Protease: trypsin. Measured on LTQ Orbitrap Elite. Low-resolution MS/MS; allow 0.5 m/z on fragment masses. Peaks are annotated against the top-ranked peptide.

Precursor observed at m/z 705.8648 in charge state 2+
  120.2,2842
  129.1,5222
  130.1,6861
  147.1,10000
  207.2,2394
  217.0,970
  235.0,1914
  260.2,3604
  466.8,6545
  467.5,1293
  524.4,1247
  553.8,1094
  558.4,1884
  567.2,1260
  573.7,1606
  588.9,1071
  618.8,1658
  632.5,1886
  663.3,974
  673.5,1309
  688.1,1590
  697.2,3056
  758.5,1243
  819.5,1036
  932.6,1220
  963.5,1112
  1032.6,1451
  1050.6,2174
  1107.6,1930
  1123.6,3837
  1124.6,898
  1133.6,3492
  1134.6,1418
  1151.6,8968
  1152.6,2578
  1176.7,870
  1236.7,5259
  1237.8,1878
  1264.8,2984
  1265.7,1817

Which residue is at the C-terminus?
Lysine [K].

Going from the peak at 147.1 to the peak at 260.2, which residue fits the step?
Spacing 113.1 -> leucine or isoleucine (L/I), residue mass 113.1.

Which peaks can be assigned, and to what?
y1 at 147.1, y2 at 260.2, y7 at 663.3, y9 at 932.6, y9^2 at 466.8, y10^2 at 524.4, y11 at 1176.7, y11^2 at 588.9, y12^2 at 632.5, b2 at 235.0, b9 at 963.5, b10 at 1050.6, b11 at 1151.6, b12 at 1264.8, y1-H2O at 129.1, y1-NH3 at 130.1, b2-H2O at 217.0, b10-H2O at 1032.6, b11-H2O at 1133.6, a2 at 207.2, y8 or b7 at 819.5, parent-H2O^2 at 697.2, b11 13C at 1152.6, b12 13C at 1265.7

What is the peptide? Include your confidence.
FSEDLRASGSTIK (almost certain)

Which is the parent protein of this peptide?
Uncharacterized protein (FOXG_05607, A0A0J9UVX4), residues 56 to 68.

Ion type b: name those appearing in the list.
b2, b9, b10, b11 and b12.

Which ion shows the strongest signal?
Identity of m/z 147.1: y1 - the last residue (K), charge 1+.